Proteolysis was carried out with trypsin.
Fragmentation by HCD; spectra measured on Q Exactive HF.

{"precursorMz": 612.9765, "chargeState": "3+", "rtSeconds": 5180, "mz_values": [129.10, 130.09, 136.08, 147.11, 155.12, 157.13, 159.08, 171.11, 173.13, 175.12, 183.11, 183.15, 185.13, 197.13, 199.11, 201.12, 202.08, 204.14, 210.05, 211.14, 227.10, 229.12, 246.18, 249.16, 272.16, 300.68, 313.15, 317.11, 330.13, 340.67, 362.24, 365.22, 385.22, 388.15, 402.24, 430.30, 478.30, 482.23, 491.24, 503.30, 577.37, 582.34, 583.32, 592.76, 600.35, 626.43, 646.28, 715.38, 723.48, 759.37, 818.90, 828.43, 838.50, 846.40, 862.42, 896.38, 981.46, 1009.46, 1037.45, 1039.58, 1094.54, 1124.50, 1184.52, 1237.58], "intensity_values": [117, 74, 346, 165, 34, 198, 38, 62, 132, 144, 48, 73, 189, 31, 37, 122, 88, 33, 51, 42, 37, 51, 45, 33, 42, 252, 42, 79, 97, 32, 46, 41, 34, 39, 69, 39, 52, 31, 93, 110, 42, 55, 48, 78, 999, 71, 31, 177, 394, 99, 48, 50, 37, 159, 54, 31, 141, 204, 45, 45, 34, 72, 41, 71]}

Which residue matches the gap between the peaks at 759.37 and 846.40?
They sit 87.03 apart, and that matches serine (S) (residue mass 87.03).

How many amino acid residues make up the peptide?
16 residues in total.

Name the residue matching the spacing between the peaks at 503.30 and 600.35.
The gap is 97.05, which matches proline (P), residue mass 97.05.

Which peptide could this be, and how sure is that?
#1 LSTARDDSYLDPTNIR (confidence 99%)

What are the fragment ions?
immonium Y 136.08, PT-CO internal 171.11, a2 173.13, y1 175.12, b2-H2O 183.11, PT internal 199.11, b2 201.12, LD internal 229.12, y5++ 300.68, PTN internal 313.15, y3-NH3 385.22, y3 402.24, y4 503.30, y5-H2O 582.34, y5-NH3 583.32, y5 600.35, y6 715.38, b7 759.37, y14++ 818.90, b8 846.40, y15++ 862.42, a9 981.46, b9 1009.46, b11 1237.58
Apparently also in the isolation window: LASNDPPVALVK [z=2] - y1 147.11, b2 185.13, y2 246.18, b3 272.16, y4 430.30, y6 626.43, y7 723.48, y10 1039.58